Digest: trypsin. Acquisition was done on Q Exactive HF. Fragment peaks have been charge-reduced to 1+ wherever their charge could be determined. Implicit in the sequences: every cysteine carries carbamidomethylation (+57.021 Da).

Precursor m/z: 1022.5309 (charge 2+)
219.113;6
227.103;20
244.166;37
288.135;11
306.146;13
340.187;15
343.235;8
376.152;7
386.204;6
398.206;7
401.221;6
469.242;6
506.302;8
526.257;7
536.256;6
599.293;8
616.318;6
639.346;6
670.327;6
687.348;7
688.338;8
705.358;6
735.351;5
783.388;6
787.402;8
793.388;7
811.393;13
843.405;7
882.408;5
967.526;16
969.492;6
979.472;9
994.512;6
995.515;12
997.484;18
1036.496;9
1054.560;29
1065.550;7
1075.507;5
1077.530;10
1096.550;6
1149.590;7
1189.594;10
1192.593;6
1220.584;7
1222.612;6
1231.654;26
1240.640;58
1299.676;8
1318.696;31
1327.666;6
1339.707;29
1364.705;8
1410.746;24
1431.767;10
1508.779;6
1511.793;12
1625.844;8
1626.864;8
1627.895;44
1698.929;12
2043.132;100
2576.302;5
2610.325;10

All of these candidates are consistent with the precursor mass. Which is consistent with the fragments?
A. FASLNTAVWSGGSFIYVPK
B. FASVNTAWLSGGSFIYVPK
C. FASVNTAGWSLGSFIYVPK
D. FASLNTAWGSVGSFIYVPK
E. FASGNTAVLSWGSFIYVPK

FASLNTAVWSGGSFIYVPK, option A.

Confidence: high
Labelled peaks: 219.113 [b2] | 244.166 [y2] | 288.135 [b3-H2O] | 306.146 [b3] | 343.235 [y3] | 386.204 [int ASLN] | 401.221 [b4-H2O] | 506.302 [y4] | 687.348 [b7-H2O] | 688.338 [b7-NH3] | 705.358 [b7] | 787.402 [b8-NH3] | 967.526 [y9] | 1054.560 [y10] | 1077.530 [b10] | 1240.640 [y11] | 1339.707 [y12] | 1410.746 [y13] | 1511.793 [y14] | 1625.844 [y15]